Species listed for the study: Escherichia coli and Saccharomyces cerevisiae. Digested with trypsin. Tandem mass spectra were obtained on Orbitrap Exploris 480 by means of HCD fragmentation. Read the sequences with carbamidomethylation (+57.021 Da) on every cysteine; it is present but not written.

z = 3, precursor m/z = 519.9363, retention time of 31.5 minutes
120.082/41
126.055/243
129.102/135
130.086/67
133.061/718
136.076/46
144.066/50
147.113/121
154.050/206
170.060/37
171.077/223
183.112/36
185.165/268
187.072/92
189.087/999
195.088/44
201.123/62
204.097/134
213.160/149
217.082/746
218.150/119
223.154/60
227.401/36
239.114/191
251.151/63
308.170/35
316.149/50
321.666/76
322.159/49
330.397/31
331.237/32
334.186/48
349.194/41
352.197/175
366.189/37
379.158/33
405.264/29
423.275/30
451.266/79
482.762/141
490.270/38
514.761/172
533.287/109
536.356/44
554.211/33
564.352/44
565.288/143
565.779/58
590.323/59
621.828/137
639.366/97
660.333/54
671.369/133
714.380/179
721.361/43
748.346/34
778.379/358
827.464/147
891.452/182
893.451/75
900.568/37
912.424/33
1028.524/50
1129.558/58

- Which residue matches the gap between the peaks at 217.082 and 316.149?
  The residue matching the gap of 99.067 is valine (V), residue mass 99.068.

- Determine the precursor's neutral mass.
  Multiplying (m/z − 1.00728) by 3 gives a neutral mass of 1556.787 Da.

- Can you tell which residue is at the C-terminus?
  Lysine, K.

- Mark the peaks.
  129.10 = y1-H2O, 130.09 = y1-NH3, 147.11 = y1, 185.17 = int VL-CO, 189.09 = a2, 201.12 = y2-NH3, 213.16 = int VL, 217.08 = b2, 218.15 = y2, 223.15 = int HI-CO, 239.11 = int TH, 251.15 = int HI, 308.17 = int HIG, 316.15 = b3, 331.24 = y3, 334.19 = int LTH-H2O, 352.20 = int LTH, 451.27 = int VLTH, 482.76 = y9-CH4SO 2+, 514.76 = y9 2+, 533.29 = y10-CH4SO 2+, 565.29 = y10 2+, 621.83 = y11 2+, 639.37 = y12-CH4SO 2+, 671.37 = y12 2+, 714.38 = y7-CH4SO, 721.36 = y6, 778.38 = y7, 827.46 = y8-CH4SO, 891.45 = y8, 1028.52 = y9, 1129.56 = y10

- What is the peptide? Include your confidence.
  {"SEVLTHIGNEM[+15.9949]LAK": 0.99}

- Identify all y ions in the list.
  y1, y2, y3, y6, y7, y8, y9, y10, y11 and y12.

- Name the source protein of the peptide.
  PTS system galactitol-specific EIIA component (gatA, P69814, Escherichia coli), residues 16 to 29.

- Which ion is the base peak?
  That peak, m/z 189.087, is a2: the first 2 residues (SE), charge 1+, minus CO.